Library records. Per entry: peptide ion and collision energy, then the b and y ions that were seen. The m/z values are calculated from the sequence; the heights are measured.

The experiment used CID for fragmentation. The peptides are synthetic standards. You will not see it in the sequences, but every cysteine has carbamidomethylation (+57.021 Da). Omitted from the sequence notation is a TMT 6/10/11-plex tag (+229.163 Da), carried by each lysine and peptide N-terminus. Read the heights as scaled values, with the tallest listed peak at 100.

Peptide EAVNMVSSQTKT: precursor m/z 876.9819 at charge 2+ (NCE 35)
359.213 21 = b1
430.250 26 = b2
477.323 10 = y2
529.318 29 = b3
578.371 14 = y3
643.361 32 = b4
706.430 8 = y4
774.402 68 = b5
793.462 21 = y5
817.453 100 = b11^2
880.494 6 = y6
960.502 15 = b7
979.562 31 = y7
1047.534 4 = b8
1110.603 18 = y8
1175.593 9 = b9
1224.646 40 = y9
1276.641 8 = b10
1323.714 14 = y10
1394.751 17 = y11

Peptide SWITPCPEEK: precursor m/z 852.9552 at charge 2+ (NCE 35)
317.202 10 = b1
376.276 11 = y1
494.752 1 = y6^2
503.282 33 = b2
505.318 13 = y2
545.276 1 = y7^2
616.366 43 = b3
634.361 1 = y3
717.413 63 = b4
731.414 28 = y4
891.444 7 = y5
974.497 8 = b6
988.497 100 = y6
1071.549 2 = b7
1089.545 45 = y7
1200.592 7 = b8
1202.629 15 = y8
1329.635 8 = b9
1388.708 5 = y9

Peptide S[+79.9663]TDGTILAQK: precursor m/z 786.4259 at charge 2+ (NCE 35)
376.276 58 = y1
397.169 15 = b1
401.273 2 = y5^2
480.308 2 = y7^2
498.216 4 = b2
504.334 19 = y2
575.371 30 = y3
588.345 11 = y9^2
613.243 63 = b3
670.265 6 = b4
688.456 54 = y4
771.312 17 = b5
801.540 10 = y5
884.396 7 = b6
902.587 11 = y6
959.609 100 = y7
997.480 20 = b7
1068.518 43 = b8
1074.636 11 = y8
1175.683 20 = y9
1196.576 19 = b9

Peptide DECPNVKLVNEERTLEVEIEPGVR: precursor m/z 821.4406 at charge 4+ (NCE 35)
345.197 5 = b1
428.262 28 = y4
474.240 4 = b2
557.304 2 = y5
634.270 5 = b3
651.350 8 = b7^2
670.388 8 = y6
681.363 5 = b13^3
699.391 6 = y12^2
707.892 7 = b8^2
715.045 3 = b14^3
731.323 1 = b4
752.740 4 = b15^3
757.426 13 = b9^2
763.912 22 = y13^2
780.443 4 = y18^3
795.754 22 = b16^3
799.431 15 = y7
813.465 1 = y19^3
828.434 5 = y14^2
845.366 3 = b5
871.791 47 = b18^3
878.969 18 = b11^2
883.831 4 = y21^3
885.455 4 = y15^2
898.499 9 = y8
909.486 16 = b19^3
934.989 6 = y16^2
937.174 14 = y22^3
943.490 12 = b12^2
944.435 9 = b6
952.500 100 = b20^3
980.188 12 = y23^3
984.851 2 = b21^3
991.531 6 = y17^2
1003.858 6 = b22^3
1021.541 1 = b13^2
1027.542 6 = y9
1036.881 8 = b23^3
1072.065 1 = b14^2
1128.607 1 = b15^2
1140.626 2 = y10
1170.160 3 = y18^2
1193.128 3 = b16^2
1241.674 3 = y11
1242.662 3 = b17^2
1307.183 4 = b18^2
1325.242 1 = y21^2
1363.725 1 = b19^2
1428.247 2 = b20^2

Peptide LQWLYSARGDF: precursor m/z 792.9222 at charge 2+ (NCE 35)
343.254 8 = b1
471.313 9 = b2
494.236 1 = y4
557.769 2 = y9^2
565.273 2 = y5
624.359 15 = b8^2
652.305 8 = y6
657.392 10 = b3
710.383 100 = b10^2
770.476 26 = b4
815.368 7 = y7
928.452 7 = y8
933.540 12 = b5
1020.572 4 = b6
1091.609 2 = b7
1114.532 10 = y9
1242.590 11 = y10

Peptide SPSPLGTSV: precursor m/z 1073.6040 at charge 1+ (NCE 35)
317.202 10 = b1
414.255 2 = b2
501.287 55 = b3
573.324 67 = y6
598.340 2 = b4
660.356 6 = y7
711.424 66 = b5
757.409 100 = y8
768.445 45 = b6
869.493 71 = b7
956.525 55 = b8

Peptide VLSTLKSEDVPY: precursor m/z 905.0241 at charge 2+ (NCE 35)
279.134 1 = y2
329.239 2 = b1
442.323 3 = b2
493.229 1 = y4
529.355 2 = b3
550.876 3 = b6^2
594.392 4 = b7^2
630.402 1 = b4
658.913 7 = b8^2
716.427 100 = b9^2
740.908 4 = y11^2
743.486 3 = b5
765.961 89 = b10^2
814.487 32 = b11^2
1066.562 2 = y7
1100.744 2 = b6
1179.646 1 = y8
1367.726 1 = y10
1431.846 3 = b9
1480.810 3 = y11
1530.914 5 = b10

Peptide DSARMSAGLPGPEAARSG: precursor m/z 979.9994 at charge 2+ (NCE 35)
345.197 4 = b1
461.247 5 = y5
590.289 1 = y6
636.832 1 = b11^2
659.367 2 = b4
687.342 2 = y7
728.870 3 = y15^2
744.363 2 = y8
749.880 3 = b13^2
764.388 3 = y16^2
785.398 3 = b14^2
790.408 2 = b5
807.904 100 = y17^2
820.917 2 = b15^2
841.416 12 = y9
877.440 4 = b6
898.967 4 = b16^2
942.483 5 = b17^2
948.477 8 = b7
954.500 3 = y10
1005.498 2 = b8
1011.522 3 = y11
1082.559 2 = y12
1118.583 7 = b9
1169.591 3 = y13
1272.657 2 = b11
1300.631 5 = y14
1498.752 4 = b13
1614.802 2 = y17

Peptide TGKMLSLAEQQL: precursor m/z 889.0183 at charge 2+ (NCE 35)
388.219 2 = y3
517.262 1 = y4
538.831 8 = b6^2
588.299 3 = y5
595.373 24 = b7^2
630.891 24 = b8^2
695.412 34 = b9^2
701.383 5 = y6
723.913 1 = y11^2
745.497 9 = b3
759.442 74 = b10^2
788.415 5 = y7
823.471 100 = b11^2
1032.539 1 = y9
1076.654 8 = b6
1189.738 15 = b7
1260.775 11 = b8
1389.797 11 = y10
1517.876 5 = b10

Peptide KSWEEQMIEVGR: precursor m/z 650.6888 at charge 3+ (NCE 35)
230.629 6 = y4^2
232.140 2 = y2
294.218 3 = b1^2
331.209 22 = y3
337.734 9 = b2^2
416.721 16 = y7^2
430.773 11 = b3^2
460.251 7 = y4
481.242 12 = y8^2
495.295 25 = b4^2
545.763 10 = y9^2
559.816 35 = b5^2
573.336 19 = y5
587.428 7 = b1
623.845 79 = b6^2
638.803 5 = y10^2
674.460 2 = b2
689.365 74 = b7^2
704.376 16 = y6
745.908 43 = b8^2
810.429 100 = b9^2
832.435 15 = y7
859.963 7 = b10^2
860.539 17 = b3
888.474 25 = b11^2
961.477 17 = y8
989.582 3 = b4
1090.520 9 = y9
1118.625 2 = b5
1246.683 1 = b6
1276.599 2 = y10
1363.631 5 = y11